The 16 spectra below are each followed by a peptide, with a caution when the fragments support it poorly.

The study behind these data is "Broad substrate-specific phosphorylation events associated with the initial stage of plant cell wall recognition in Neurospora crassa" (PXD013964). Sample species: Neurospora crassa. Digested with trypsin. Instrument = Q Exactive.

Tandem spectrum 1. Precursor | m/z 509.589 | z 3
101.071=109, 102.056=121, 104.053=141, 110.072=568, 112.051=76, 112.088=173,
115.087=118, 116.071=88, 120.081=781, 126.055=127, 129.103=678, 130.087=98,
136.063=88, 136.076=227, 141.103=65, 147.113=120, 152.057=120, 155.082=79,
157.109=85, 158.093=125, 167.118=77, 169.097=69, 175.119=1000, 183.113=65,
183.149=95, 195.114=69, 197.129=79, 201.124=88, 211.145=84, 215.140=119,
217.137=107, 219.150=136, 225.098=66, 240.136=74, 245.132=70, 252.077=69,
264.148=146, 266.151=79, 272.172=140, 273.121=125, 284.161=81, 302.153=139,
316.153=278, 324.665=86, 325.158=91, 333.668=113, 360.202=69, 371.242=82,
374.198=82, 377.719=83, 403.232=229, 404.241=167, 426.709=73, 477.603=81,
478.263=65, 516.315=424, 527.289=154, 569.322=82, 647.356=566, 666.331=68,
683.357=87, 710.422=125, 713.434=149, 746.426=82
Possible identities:
#1 RKS(+79.97)SQNVMIIDR - uncertain
#2 RKSS(+79.97)QNVMIIDR - uncertain
The doubt is over which residue is modified.
Fragment matches (first sequence): 175.119 y1+, 647.356 y5+, 516.315 y4+, 403.232 y3+, 112.088 R-NH3 immonium, 104.053 M immonium, 158.093 y1-NH3+, 273.121 y2-NH3+, 101.071 Q immonium, 683.357 b6-H3PO4+, 157.109 y1-H2O+, 746.426 y6+, 569.322 b5-H3PO4+

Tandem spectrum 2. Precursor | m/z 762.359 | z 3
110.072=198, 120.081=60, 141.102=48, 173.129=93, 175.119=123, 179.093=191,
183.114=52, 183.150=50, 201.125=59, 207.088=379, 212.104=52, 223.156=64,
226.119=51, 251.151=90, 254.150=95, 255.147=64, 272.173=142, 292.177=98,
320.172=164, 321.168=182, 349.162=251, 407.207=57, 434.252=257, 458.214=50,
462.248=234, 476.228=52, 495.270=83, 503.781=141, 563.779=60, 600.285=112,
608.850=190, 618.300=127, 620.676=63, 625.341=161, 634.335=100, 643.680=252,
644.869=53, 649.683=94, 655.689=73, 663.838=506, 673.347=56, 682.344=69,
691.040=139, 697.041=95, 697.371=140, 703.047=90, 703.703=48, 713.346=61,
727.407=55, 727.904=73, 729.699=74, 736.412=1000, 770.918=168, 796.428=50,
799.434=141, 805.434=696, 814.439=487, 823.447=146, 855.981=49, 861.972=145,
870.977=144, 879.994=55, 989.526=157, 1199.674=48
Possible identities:
#1 AAS(+79.97)HLSS(+79.97)PSAPLPQRPQQPR - probable
Modified residues: phosphorylation on S3 and phosphorylation on S7; Theoretical neutral mass: 2284.0515 Da; Matched intensity: 45%
Fragment matches: 736.412 y13++, 814.439 y15-H3PO4++, 349.162 b4-H3PO4+, 462.248 b5-H3PO4+, 110.072 H immonium, 608.850 y10++, 770.918 y14-H3PO4++, 625.341 y5+, 989.526 y8-NH3+, 870.977 y16-H3PO4++, 272.173 y2+, 503.781 y8++, 175.119 y1+, 173.129 int. LS-CO, 251.151 int. HL, 495.270 y8-NH3++, 729.699 precursor-H3PO4+++, 727.904 y13-NH3++, 223.156 int. HL-CO, 255.147 y2-NH3+, 201.125 int. LS, 727.407 y13-H2O++, 183.114 int. LS-H2O, 212.104 b3-H3PO4+, 226.119 int. PQ, 1199.674 y10-NH3+

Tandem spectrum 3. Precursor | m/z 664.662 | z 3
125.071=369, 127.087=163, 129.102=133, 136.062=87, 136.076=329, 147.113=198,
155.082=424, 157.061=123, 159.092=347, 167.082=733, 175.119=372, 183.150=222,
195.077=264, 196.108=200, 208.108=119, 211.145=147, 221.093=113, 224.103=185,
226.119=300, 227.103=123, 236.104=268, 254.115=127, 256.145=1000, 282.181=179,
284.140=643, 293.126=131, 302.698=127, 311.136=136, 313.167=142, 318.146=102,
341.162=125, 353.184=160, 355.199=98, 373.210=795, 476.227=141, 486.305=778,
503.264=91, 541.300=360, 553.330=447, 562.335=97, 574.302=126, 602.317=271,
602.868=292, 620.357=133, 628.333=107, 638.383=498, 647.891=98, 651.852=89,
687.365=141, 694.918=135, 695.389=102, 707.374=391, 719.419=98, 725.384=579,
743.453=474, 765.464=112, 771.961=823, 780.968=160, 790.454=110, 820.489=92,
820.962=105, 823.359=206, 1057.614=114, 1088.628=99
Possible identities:
#1 SS(+79.97)PGPLAVPSRPVT(+79.97)PTLR - favoured
#2 S(+79.97)SPGPLAVPSRPVT(+79.97)PTLR - outside chance
#3 SS(+79.97)PGPLAVPS(+79.97)RPVTPTLR - outside chance
The doubt is over which residue is modified.
Fragment matches (first sequence): 771.961 y15-H3PO4++, 486.305 y4+, 638.383 y12-H3PO4++, 743.453 y14-H3PO4++, 553.330 y10-H3PO4++, 175.119 y1+, 602.868 y11-H3PO4++, 602.317 y10++, 282.181 int. PLA, 687.365 y12++, 311.136 b4-H3PO4+, 694.918 y13-H3PO4++, 254.115 b3-H3PO4+, 157.061 b2-H3PO4+, 765.464 y7-H3PO4+, 355.199 int. AVPS, 820.489 y16-H3PO4++, 651.852 y11++

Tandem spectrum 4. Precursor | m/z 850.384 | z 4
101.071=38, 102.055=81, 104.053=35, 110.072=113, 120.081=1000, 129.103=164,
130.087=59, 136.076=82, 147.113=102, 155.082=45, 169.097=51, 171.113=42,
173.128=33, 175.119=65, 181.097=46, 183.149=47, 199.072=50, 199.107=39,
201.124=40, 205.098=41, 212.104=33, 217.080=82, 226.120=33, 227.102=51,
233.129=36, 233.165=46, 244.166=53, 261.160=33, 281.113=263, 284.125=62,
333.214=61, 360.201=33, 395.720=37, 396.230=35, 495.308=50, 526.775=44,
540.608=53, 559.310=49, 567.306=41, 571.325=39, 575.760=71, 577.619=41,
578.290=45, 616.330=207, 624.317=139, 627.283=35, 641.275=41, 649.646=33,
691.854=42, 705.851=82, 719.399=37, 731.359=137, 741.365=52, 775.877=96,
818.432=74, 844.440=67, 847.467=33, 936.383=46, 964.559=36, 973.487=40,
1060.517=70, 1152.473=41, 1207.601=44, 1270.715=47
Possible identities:
#1 RAPAVSHATNQNYAS(+79.97)PTESEFSELDGPESVK - probable
Modified residues: phosphorylation on S15; Theoretical neutral mass: 3397.5100 Da; Matched intensity: 66%
Fragment matches: 120.081 F immonium, 616.330 y6+, 129.103 y1-H2O+, 624.317 b12++, 731.359 y7+, 110.072 H immonium, 147.113 y1+, 775.877 b15-H3PO4++, 136.076 Y immonium, 705.851 b13++, 102.055 E immonium, 1060.517 y10+, 844.440 y8+, 284.125 int. GPE, 333.214 y3+, 130.087 y1-NH3+, 741.365 b14++, 227.102 int. PE, 169.097 int. AP, 495.308 b5+, 559.310 y5+, 181.097 int. PT-H2O, 155.082 int. GP, 1207.601 y11+, 171.113 int. AV, 973.487 y9+, 199.107 int. PT, 101.071 Q immonium, 395.720 b8++, 719.399 b7+, 396.230 b4+, 360.201 b7++

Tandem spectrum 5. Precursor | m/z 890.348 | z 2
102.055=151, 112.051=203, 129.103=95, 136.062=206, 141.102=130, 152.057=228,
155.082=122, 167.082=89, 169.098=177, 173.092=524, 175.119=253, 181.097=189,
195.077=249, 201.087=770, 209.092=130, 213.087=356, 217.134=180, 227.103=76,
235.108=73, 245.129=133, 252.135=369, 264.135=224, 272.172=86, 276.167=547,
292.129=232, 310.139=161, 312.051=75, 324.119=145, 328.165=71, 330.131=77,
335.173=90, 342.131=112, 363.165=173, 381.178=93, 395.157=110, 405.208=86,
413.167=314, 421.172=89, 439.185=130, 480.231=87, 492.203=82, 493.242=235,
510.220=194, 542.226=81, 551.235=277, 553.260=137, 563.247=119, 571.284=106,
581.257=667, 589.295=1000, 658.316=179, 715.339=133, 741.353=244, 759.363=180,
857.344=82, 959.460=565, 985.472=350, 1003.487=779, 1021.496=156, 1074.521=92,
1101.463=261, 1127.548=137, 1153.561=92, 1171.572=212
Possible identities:
#1 AEET(+79.97)PAPFTS(+79.97)PSETR - secure
Modified residues: phosphorylation on T4 and phosphorylation on S10; Theoretical neutral mass: 1778.6801 Da; Matched intensity: 53%
Fragment matches: 589.295 y5+, 1003.487 y9-H3PO4+, 201.087 b2+, 581.257 b6-H3PO4+, 276.167 y2+, 173.092 a2+, 413.167 b4-H3PO4+, 551.235 y9++, 1101.463 y9+, 175.119 y1+, 1171.572 y11-H3PO4+, 510.220 b5-H3PO4+, 759.363 y7-H3PO4+, 217.134 int. PF-CO, 658.316 y6-H3PO4+, 169.098 int. PA, 102.055 E immonium, 245.129 int. PF, 141.102 int. PA-CO, 571.284 y5-H2O+, 1074.521 y10-H3PO4+, 405.208 y3+, 857.344 y7+, 542.226 y9-H2O++, 330.131 b3+

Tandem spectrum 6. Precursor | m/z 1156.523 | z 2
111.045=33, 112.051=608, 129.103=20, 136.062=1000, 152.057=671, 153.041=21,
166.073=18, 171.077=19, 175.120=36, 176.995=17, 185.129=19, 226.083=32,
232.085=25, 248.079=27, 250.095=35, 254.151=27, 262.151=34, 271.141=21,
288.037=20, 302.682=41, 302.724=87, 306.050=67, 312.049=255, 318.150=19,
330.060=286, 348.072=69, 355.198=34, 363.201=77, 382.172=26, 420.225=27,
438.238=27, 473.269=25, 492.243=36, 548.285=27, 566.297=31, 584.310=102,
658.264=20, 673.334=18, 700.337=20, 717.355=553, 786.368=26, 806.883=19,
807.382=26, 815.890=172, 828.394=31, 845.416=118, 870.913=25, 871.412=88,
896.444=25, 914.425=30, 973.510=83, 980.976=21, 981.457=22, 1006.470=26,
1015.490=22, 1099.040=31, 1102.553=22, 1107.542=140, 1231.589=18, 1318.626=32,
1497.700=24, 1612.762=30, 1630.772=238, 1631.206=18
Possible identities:
#1 ALS(+79.97)TTQPSQSEEKQPQETSR - favoured
#2 ALST(+79.97)TQPSQSEEKQPQETSR - outside chance
#3 ALSTT(+79.97)QPSQSEEKQPQETSR - outside chance
The doubt is over which residue is modified.
Fragment matches (first sequence): 717.355 y6+, 1630.772 y14+, 815.890 y14++, 1107.542 precursor-H3PO4++, 845.416 y7+, 584.310 b6-H3PO4+, 871.412 y15-NH3++, 973.510 y8+, 363.201 y3+, 175.120 y1+, 492.243 y4+, 355.198 b4-H3PO4+, 262.151 y2+, 1318.626 y11+, 828.394 y7-NH3+, 1612.762 y14-H2O+, 254.151 b3-H3PO4+, 807.382 y14-NH3++, 870.913 y15-H2O++, 896.444 b9-H3PO4+, 1102.553 y9+, 980.976 y17++, 806.883 y14-H2O++, 185.129 b2+, 1231.589 y10+

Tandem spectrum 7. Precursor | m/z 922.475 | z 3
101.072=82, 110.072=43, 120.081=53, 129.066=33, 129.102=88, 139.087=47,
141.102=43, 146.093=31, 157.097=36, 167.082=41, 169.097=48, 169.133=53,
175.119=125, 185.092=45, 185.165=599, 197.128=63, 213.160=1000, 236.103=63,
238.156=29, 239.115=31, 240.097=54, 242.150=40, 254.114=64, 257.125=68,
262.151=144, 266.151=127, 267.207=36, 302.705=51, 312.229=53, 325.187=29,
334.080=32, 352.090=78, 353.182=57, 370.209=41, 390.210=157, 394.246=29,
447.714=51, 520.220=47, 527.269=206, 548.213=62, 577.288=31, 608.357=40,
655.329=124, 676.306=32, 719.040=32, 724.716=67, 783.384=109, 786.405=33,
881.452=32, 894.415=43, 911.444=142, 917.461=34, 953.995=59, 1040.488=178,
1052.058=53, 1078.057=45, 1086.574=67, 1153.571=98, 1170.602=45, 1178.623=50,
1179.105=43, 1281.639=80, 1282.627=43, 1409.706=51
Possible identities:
#1 VLVPSS(+79.97)PVKQQIQQLEQQQHQSR - probable
Modified residues: phosphorylation on S6; Theoretical neutral mass: 2764.4021 Da; Matched intensity: 73%
Fragment matches: 213.160 b2+, 185.165 a2+, 527.269 y4+, 1040.488 y8+, 390.210 y3+, 262.151 y2+, 911.444 y7+, 175.119 y1+, 655.329 y5+, 783.384 y6+, 1153.571 y9+, 101.072 Q immonium, 1281.639 y10+, 352.090 int. PSS(+79.97), 257.125 int. QQ, 1086.574 y18-H3PO4++, 197.128 int. VP, 548.213 int. PSS(+79.97)PV, 953.995 y15++, 169.133 int. VP-CO, 312.229 b3+, 1052.058 y17++, 447.714 y7-NH3++, 185.092 int. PS, 894.415 y7-NH3+, 110.072 H immonium, 167.082 int. PS-H2O, 370.209 int. QQI, 242.150 int. QI, 157.097 int. PS-CO, 334.080 int. PSS(+79.97)-H2O, 676.306 int. PSS(+79.97)PVK, 577.288 y9++

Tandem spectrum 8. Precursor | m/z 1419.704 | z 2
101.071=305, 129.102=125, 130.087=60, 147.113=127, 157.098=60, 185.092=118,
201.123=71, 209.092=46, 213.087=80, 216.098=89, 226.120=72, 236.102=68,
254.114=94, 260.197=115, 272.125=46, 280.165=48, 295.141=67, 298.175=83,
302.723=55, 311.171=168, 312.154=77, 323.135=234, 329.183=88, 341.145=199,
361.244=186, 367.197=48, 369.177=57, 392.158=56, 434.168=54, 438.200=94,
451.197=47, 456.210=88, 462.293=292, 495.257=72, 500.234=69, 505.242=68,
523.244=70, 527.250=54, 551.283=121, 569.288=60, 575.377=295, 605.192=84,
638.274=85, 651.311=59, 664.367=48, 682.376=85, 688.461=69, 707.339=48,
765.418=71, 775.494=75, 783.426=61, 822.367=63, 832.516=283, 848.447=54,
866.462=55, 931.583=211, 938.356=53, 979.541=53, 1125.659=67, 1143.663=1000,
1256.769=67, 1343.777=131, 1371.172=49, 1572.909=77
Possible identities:
#1 LSQPSSS(+79.97)PSSLDTQSIPDVGSILTTLK - uncertain
#2 LSQPSSSPSS(+79.97)LDTQSIPDVGSILTTLK - outside chance
#3 LSQPSSSPS(+79.97)SLDTQSIPDVGSILTTLK - outside chance
#4 LSQPS(+79.97)SSPSSLDTQSIPDVGSILTTLK - outside chance
The doubt is over which residue is modified.
Fragment matches (first sequence): 1143.663 y11+, 101.071 Q immonium, 575.377 y5+, 462.293 y4+, 832.516 y8+, 931.583 y9+, 361.244 y3+, 311.171 b3-H2O+, 1343.777 y13+, 147.113 y1+, 129.102 y1-H2O+, 185.092 int. PS, 260.197 y2+, 254.114 int. PSS-H2O, 216.098 int. SQ, 329.183 b3+, 456.210 int. PDVGS, 298.175 int. SIP, 213.087 int. PD, 312.154 b3-NH3+, 775.494 y7+, 495.257 b5-H2O+, 226.120 int. QP, 201.123 b2+, 500.234 int. PSSLD, 688.461 y6+, 1125.659 y11-H2O+, 130.087 y1-NH3+, 157.098 int. VG, 369.177 int. PDVG, 280.165 int. SIP-H2O, 272.125 int. PSS

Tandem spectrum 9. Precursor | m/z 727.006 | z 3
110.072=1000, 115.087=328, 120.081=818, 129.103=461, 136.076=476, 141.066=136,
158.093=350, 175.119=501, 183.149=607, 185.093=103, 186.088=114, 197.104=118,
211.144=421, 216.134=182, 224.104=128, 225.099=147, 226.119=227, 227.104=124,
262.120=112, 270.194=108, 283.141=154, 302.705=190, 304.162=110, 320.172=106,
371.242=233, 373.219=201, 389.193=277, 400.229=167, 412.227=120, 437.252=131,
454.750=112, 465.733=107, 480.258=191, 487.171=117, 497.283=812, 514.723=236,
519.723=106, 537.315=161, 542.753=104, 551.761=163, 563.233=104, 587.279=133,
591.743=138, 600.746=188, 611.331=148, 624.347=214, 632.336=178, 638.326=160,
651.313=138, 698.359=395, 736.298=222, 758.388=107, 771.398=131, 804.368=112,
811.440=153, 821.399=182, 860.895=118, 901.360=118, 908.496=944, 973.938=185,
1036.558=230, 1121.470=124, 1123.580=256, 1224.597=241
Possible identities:
#1 YRS(+79.97)PTFSHSGAPLSNPPAGR - secure
Modified residues: phosphorylation on S3; Theoretical neutral mass: 2178.0008 Da; Matched intensity: 63%
Fragment matches: 110.072 H immonium, 908.496 y9+, 120.081 F immonium, 497.283 y5+, 183.149 int. PL-CO, 175.119 y1+, 136.076 Y immonium, 211.144 int. PL, 698.359 y7+, 158.093 y1-NH3+, 389.193 b3-H3PO4+, 1123.580 y12+, 1036.558 y11+, 226.119 int. GAP, 480.258 y5-NH3+, 600.746 b10++, 821.399 b7-H3PO4+, 400.229 y4+, 551.761 b10-H3PO4++, 811.440 y8+, 611.331 y6+, 225.099 int. SH, 591.743 b10-H2O++, 587.279 b11-H3PO4++, 197.104 int. SH-CO, 901.360 b7-H2O+, 487.171 b3+, 454.750 y9++, 320.172 b2+, 563.233 b9-H2O++

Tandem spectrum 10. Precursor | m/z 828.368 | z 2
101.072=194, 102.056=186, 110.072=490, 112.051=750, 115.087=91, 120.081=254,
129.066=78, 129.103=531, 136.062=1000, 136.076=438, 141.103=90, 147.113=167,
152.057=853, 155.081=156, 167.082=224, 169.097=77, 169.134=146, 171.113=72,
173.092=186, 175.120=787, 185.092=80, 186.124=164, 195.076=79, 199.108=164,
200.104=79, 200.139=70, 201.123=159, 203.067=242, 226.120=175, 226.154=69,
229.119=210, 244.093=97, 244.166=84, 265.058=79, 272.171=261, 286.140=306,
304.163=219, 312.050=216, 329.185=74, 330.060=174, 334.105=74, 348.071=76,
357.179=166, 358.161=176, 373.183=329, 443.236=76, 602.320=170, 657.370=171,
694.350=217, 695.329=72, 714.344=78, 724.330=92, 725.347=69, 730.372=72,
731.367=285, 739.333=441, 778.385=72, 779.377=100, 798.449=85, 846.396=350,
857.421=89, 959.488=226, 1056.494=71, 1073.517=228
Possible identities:
#1 LGDAQNIDETKS(+79.97)ER - probable
#2 LGDAQNIDET(+79.97)KSER - outside chance
The doubt is over which residue is modified.
Modified residues: phosphorylation on S12; Theoretical neutral mass: 1654.7200 Da; Matched intensity: 28%
Fragment matches (first sequence): 175.120 y1+, 846.396 y7-H3PO4+, 373.183 y3-H3PO4+, 286.140 b3+, 731.367 y6-H3PO4+, 959.488 y8-H3PO4+, 304.163 y2+, 694.350 b7-H2O+, 101.072 Q immonium, 102.056 E immonium, 358.161 int. IDE, 357.179 b4+, 779.377 precursor-H3PO4++, 244.093 int. GDA, 329.185 a4+, 171.113 b2+

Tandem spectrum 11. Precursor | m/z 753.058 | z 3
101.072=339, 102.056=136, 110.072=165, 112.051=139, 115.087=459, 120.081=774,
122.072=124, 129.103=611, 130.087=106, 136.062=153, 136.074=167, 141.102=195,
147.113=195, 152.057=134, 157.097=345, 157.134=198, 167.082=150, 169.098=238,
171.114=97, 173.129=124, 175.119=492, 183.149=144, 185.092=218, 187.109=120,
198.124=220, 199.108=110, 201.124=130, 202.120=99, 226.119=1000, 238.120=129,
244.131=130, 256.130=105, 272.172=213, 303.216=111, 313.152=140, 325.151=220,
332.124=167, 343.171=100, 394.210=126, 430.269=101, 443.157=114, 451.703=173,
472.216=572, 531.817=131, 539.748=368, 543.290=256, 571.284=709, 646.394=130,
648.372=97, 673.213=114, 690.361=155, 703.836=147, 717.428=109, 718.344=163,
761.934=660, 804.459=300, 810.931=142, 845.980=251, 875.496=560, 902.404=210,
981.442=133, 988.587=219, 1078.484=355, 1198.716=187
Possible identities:
#1 GVSPQPAPSAS(+79.97)PLLASATIERK - favoured
#2 GVSPQPAPS(+79.97)ASPLLASATIERK - outside chance
The doubt is over which residue is modified.
Fragment matches (first sequence): 226.119 b3-H2O+, 761.934 y15-H3PO4++, 129.103 a2+, 875.496 y8+, 157.097 b2+, 101.072 Q immonium, 804.459 y7+, 845.980 y17-H3PO4++, 988.587 y9+, 147.113 y1+, 1198.716 y11+, 810.931 y15++, 313.152 int. SPQ, 102.056 E immonium, 646.394 y5+, 244.131 b3+, 238.120 int. APS-H2O, 394.210 int. PQPA, 303.216 y2+, 717.428 y6+, 130.087 y1-NH3+, 256.130 int. APS

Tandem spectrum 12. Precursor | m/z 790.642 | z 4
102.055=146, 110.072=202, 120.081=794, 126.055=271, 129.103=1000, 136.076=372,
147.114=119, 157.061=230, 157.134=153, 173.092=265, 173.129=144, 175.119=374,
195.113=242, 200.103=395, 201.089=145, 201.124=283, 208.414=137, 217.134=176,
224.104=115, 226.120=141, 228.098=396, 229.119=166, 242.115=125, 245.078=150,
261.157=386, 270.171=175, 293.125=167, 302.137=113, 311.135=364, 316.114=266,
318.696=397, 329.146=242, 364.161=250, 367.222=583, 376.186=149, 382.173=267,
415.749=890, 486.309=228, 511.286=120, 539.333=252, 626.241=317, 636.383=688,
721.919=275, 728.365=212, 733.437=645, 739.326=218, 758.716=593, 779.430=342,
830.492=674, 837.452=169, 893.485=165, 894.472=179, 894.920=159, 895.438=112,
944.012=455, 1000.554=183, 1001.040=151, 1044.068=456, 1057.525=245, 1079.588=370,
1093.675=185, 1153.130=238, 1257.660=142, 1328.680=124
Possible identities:
#1 SS(+79.97)ATAEDLFASITLDDRPSGSKPPPPPVAR - uncertain
#2 S(+79.97)SATAEDLFASITLDDRPSGSKPPPPPVAR - outside chance
#3 SSAT(+79.97)AEDLFASITLDDRPSGSKPPPPPVAR - outside chance
The doubt is over which residue is modified.
Fragment matches (first sequence): 415.749 y8++, 120.081 F immonium, 636.383 y6+, 830.492 y8+, 733.437 y7+, 367.222 y7++, 1044.068 y20++, 944.012 y18++, 318.696 y6++, 228.098 b3-H3PO4+, 175.119 y1+, 1079.588 y21++, 779.430 y15++, 201.124 int. SI, 721.919 y14++, 316.114 int. AED, 173.092 int. AT, 539.333 y5+, 329.146 b4-H3PO4+, 195.113 int. PP, 1153.130 y22++, 157.061 b2-H3PO4+, 1000.554 y19++, 270.171 y5++, 229.119 int. DL, 893.485 y17++, 245.078 int. ED, 376.186 int. DLF, 102.055 E immonium, 201.089 int. AE, 173.129 int. SI-CO, 242.115 int. PSG, 224.104 int. PSG-H2O, 302.137 int. TAE

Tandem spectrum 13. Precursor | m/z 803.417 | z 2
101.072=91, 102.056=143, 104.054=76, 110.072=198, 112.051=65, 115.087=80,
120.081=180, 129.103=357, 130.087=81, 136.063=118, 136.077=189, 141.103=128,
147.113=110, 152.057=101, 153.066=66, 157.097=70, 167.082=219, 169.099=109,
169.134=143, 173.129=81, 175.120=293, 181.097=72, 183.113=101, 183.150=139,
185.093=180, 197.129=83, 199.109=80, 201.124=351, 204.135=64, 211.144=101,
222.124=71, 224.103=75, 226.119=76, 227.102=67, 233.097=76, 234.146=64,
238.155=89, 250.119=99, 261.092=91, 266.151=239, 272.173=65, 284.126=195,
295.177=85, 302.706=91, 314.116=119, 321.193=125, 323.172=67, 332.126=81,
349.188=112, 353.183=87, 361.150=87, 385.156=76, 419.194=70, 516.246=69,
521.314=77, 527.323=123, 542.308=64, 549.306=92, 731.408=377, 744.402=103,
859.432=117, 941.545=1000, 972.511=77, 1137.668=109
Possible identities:
#1 ISTS(+79.97)PVPLPTTSIGR - favoured
#2 IST(+79.97)SPVPLPTTSIGR - outside chance
The doubt is over which residue is modified.
Fragment matches (first sequence): 941.545 y9+, 731.408 y7+, 201.124 b2+, 175.120 y1+, 1137.668 y11+, 183.113 b2-H2O+, 173.129 a2+

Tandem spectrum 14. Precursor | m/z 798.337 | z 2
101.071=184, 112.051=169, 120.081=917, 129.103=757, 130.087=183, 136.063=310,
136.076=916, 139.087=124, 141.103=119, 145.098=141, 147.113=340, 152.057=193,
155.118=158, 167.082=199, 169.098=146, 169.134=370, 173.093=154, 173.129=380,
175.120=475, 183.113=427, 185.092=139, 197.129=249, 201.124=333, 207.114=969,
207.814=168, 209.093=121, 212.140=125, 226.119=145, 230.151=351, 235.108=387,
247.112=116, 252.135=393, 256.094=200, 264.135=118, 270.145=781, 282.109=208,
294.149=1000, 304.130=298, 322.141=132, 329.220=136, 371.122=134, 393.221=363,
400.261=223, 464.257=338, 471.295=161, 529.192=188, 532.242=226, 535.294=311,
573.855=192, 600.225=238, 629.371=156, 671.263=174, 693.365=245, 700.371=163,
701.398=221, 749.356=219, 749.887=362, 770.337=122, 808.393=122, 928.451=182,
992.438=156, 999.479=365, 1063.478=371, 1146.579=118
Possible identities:
#1 LSSFAS(+79.97)DDSAAAVM(+15.99)K - secure
Modified residues: phosphorylation on S6 and oxidation on M14; Theoretical neutral mass: 1594.6586 Da; Matched intensity: 48%
Fragment matches: 294.149 y2+, 120.081 F immonium, 270.145 b3-H2O+, 129.103 y1-H2O+, 183.113 b2-H2O+, 173.129 a2+, 1063.478 y11-H3PO4+, 393.221 y3+, 230.151 y2-CH4SO+, 147.113 y1+, 464.257 y4+, 201.124 b2+, 535.294 y5+, 304.130 int. SSF-H2O, 693.365 y7+, 532.242 y11-H3PO4++, 400.261 y4-CH4SO+, 749.356 precursor-H3PO4++, 130.087 y1-NH3+, 471.295 y5-CH4SO+, 992.438 y10-H3PO4+, 329.220 y3-CH4SO+, 322.141 int. SSF, 808.393 y8+

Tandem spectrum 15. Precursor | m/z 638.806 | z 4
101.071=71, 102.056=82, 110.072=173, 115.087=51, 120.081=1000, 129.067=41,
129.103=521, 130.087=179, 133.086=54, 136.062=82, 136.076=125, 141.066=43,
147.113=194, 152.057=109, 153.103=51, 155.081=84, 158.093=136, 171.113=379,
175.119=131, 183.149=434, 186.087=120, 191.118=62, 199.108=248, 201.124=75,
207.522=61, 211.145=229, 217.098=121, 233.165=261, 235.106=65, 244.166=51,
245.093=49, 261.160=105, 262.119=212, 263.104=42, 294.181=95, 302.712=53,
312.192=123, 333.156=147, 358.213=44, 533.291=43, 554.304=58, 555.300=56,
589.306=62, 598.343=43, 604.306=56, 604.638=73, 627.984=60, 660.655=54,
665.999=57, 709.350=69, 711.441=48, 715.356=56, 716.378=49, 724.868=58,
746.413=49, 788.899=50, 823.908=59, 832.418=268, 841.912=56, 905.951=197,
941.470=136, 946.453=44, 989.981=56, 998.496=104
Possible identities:
#1 TPLFNAFSQARPDS(+79.97)GHGRPTTSK - probable
#2 TPLFNAFS(+79.97)QARPDSGHGRPTTSK - outside chance
The doubt is over which residue is modified.
Modified residues: phosphorylation on S14; Theoretical neutral mass: 2551.1969 Da; Matched intensity: 72%
Fragment matches (first sequence): 120.081 F immonium, 129.103 y1-H2O+, 183.149 int. PL-CO, 171.113 a2+, 832.418 y16-H3PO4++, 233.165 int. LF-CO, 199.108 b2+, 211.145 int. PL, 262.119 int. FN, 905.951 y17-H3PO4++, 147.113 y1+, 130.087 y1-NH3+, 110.072 H immonium, 333.156 int. FNA, 158.093 int. NA-CO, 941.470 y18-H3PO4++, 312.192 b3+, 217.098 int. FS-H2O, 186.087 int. NA, 261.160 int. LF, 998.496 y19-H3PO4++, 294.181 b3-H2O+, 101.071 Q immonium, 235.106 int. FS, 724.868 y14-H3PO4++, 788.899 y15-H3PO4++, 746.413 y7+, 358.213 int. PLF, 533.291 y5+

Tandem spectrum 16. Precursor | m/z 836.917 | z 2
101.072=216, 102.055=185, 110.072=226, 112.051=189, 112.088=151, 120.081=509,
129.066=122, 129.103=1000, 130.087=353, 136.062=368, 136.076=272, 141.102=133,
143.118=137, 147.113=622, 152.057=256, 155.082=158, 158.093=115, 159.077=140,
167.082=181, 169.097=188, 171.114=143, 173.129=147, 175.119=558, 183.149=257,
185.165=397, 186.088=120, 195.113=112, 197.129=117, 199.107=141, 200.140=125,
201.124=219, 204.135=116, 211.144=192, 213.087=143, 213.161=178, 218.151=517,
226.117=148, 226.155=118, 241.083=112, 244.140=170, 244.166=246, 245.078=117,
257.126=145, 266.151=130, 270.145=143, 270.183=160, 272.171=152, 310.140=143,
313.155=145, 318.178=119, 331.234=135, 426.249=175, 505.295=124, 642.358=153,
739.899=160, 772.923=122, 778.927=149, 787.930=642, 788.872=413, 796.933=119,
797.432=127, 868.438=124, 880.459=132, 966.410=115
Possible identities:
#1 RSS(+79.97)IASQSSLASSLAK - uncertain
#2 RSSIAS(+79.97)QSSLASSLAK - outside chance
#3 RS(+79.97)SIASQSSLASSLAK - outside chance
The doubt is over which residue is modified.
Fragment matches (first sequence): 129.103 y1-H2O+, 787.930 precursor-H3PO4++, 147.113 y1+, 218.151 y2+, 130.087 y1-NH3+, 201.124 y2-NH3+, 101.072 Q immonium, 426.249 b4-H3PO4+, 244.140 b2+, 112.088 R-NH3 immonium, 331.234 y3+, 200.140 y2-H2O+, 505.295 y5+, 966.410 b9-H2O+